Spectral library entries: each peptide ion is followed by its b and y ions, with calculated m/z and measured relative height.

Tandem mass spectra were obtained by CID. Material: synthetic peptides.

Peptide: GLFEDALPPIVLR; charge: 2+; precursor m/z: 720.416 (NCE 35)
387.271 6 "y3" / 447.224 1 "b4"
562.251 3 "b5" / 597.408 2 "y5"
633.288 8 "b6" / 635.364 2 "y11²⁺"
694.461 100 "y6" / 746.372 50 "b7"
807.545 12 "y7" / 843.425 1 "b8"
878.582 4 "y8" / 993.609 3 "y9"
1053.562 6 "b10" / 1122.652 1 "y10"
1152.630 1 "b11" / 1265.714 1 "b12"

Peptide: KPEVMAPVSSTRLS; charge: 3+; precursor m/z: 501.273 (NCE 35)
219.134 4 "y2" / 325.677 32 "y6²⁺"
328.675 4 "b6²⁺" / 375.235 12 "y3"
377.202 88 "b7²⁺" / 423.738 36 "y8²⁺"
426.736 80 "b8²⁺" / 459.256 8 "y9²⁺"
470.252 60 "b9²⁺" / 476.283 32 "y4"
513.768 8 "b10²⁺" / 563.315 40 "y5"
564.292 16 "b11²⁺" / 585.307 8 "b5"
642.342 44 "b12²⁺" / 650.347 92 "y6"
656.344 64 "b6" / 687.358 8 "y13²⁺"
698.884 100 "b13²⁺" / 749.415 8 "y7"
852.465 24 "b8"

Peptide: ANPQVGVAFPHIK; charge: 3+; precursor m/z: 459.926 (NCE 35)
186.087 8 "b2" / 434.756 1 "y8²⁺"
494.309 1 "y4" / 596.846 100 "y11²⁺"

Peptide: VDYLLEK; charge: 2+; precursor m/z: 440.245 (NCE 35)
147.113 3 "y1" / 215.103 38 "b2"
276.155 5 "y2" / 333.197 2 "y5²⁺"
378.166 6 "b3" / 389.239 13 "y3"
390.711 3 "y6²⁺" / 491.250 4 "b4"
502.324 11 "y4" / 604.334 4 "b5"
665.387 100 "y5" / 733.377 4 "b6"
780.414 31 "y6"

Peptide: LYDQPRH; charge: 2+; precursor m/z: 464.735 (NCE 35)
156.077 9 "y1" / 269.148 1 "y4²⁺"
277.155 30 "b2" / 312.178 2 "y2"
326.662 13 "y5²⁺" / 387.201 2 "b6²⁺"
392.182 32 "b3" / 408.193 20 "y6²⁺"
409.231 70 "y3" / 520.240 15 "b4"
537.289 45 "y4" / 652.316 100 "y5"
773.394 21 "b6" / 815.379 7 "y6"

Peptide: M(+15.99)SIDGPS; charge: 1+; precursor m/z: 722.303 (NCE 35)
235.075 16 "b2" / 260.124 6 "y3"
348.159 83 "b3" / 375.151 17 "y4"
463.186 100 "b4" / 488.235 35 "y5"
520.207 53 "b5" / 575.267 8 "y6"
617.260 10 "b6"

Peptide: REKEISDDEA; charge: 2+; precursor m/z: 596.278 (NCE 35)
219.098 4 "y2" / 286.151 8 "b2"
328.690 3 "b5²⁺" / 334.124 10 "y3"
372.206 9 "b6²⁺" / 414.246 13 "b3"
429.719 32 "b7²⁺" / 449.151 2 "y4"
487.233 93 "b8²⁺" / 518.227 7 "y9²⁺"
536.183 13 "y5" / 543.289 61 "b4"
551.754 100 "b9²⁺" / 649.268 8 "y6"
656.373 46 "b5" / 743.405 12 "b6"
778.310 2 "y7" / 858.432 36 "b7"
906.405 4 "y8" / 973.458 20 "b8"
1035.448 2 "y9"

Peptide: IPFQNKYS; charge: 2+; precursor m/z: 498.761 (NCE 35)
211.144 4 "b2" / 269.113 6 "y2"
358.213 3 "b3" / 393.693 15 "y6²⁺"
397.208 2 "y3" / 442.219 100 "y7²⁺"
446.240 59 "b7²⁺" / 486.271 5 "b4"
511.251 4 "y4" / 600.314 1 "b5"
639.310 4 "y5" / 728.409 13 "b6"
786.378 14 "y6" / 883.431 12 "y7"
891.472 4 "b7"

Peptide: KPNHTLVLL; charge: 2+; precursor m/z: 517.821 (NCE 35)
226.155 1 "b2" / 245.186 19 "y2"
344.254 4 "y3" / 346.198 2 "b6²⁺"
395.732 29 "b7²⁺" / 405.248 2 "y7²⁺"
452.274 100 "b8²⁺" / 477.257 2 "b4"
558.386 1 "y5" / 691.389 10 "b6"
790.457 33 "b7" / 809.488 2 "y7"
903.541 5 "b8"

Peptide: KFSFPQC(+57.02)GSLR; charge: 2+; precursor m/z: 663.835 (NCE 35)
276.171 8 "b2" / 304.166 2 "b5²⁺"
363.203 3 "b3" / 375.235 2 "y3"
409.203 8 "y7²⁺" / 432.257 4 "y4"
448.210 3 "b7²⁺" / 482.737 6 "y8²⁺"
510.271 11 "b4" / 526.253 2 "y9²⁺"
576.779 1 "b10²⁺" / 592.287 7 "y5"
599.787 11 "y10²⁺" / 607.324 4 "b5"
720.346 5 "y6" / 735.382 2 "b6"
817.398 100 "y7" / 895.413 2 "b7"
952.435 2 "b8" / 964.467 23 "y8"
1039.467 1 "b9" / 1051.499 58 "y9"
1152.551 6 "b10" / 1198.567 38 "y10"

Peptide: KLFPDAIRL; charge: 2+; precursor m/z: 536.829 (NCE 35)
242.186 8 "b2" / 288.203 2 "y2"
342.706 10 "y6²⁺" / 389.255 22 "b3"
401.287 2 "y3" / 416.240 19 "y7²⁺"
471.282 7 "b8²⁺" / 472.324 28 "y4"
587.351 6 "y5" / 601.334 10 "b5"
684.404 100 "y6" / 785.456 3 "b7"
831.472 73 "y7" / 944.556 35 "y8"

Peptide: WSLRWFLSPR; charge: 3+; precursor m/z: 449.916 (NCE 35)
175.119 6 "y1" / 180.106 5 "y3²⁺"
236.648 10 "y4²⁺" / 272.172 18 "y2"
274.119 8 "b2" / 310.182 9 "y5²⁺"
359.204 87 "y3" / 365.195 5 "b5²⁺"
387.203 2 "b3" / 403.221 4 "y6²⁺"
438.729 89 "b6²⁺" / 472.288 100 "y4"
481.272 23 "y7²⁺" / 495.271 13 "b7²⁺"
537.814 87 "y8²⁺" / 538.787 11 "b8²⁺"
543.304 4 "b4" / 581.330 54 "y9²⁺"
587.314 2 "b9²⁺" / 619.356 13 "y5"
729.383 2 "b5" / 805.436 1 "y6"
876.452 2 "b6"

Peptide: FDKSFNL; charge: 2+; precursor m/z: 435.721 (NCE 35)
132.102 18 "y1" / 246.145 21 "y2"
263.103 53 "b2" / 304.674 1 "y5²⁺"
362.187 65 "y6²⁺" / 370.174 73 "b6²⁺"
391.198 14 "b3" / 393.213 6 "y3"
478.230 6 "b4" / 480.245 6 "y4"
608.340 100 "y5" / 625.298 30 "b5"
723.367 40 "y6" / 739.341 99 "b6"

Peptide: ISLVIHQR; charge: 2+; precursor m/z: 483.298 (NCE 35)
175.119 13 "y1" / 201.123 12 "b2"
277.164 6 "y4²⁺" / 303.178 25 "y2"
314.207 19 "b3" / 326.698 11 "y5²⁺"
332.213 1 "b6²⁺" / 383.240 100 "y6²⁺"
396.242 3 "b7²⁺" / 413.276 34 "b4"
426.756 47 "y7²⁺" / 440.236 66 "y3"
526.360 7 "b5" / 553.320 86 "y4"
652.389 42 "y5" / 663.419 15 "b6"
765.473 18 "y6" / 791.477 8 "b7"
852.505 6 "y7"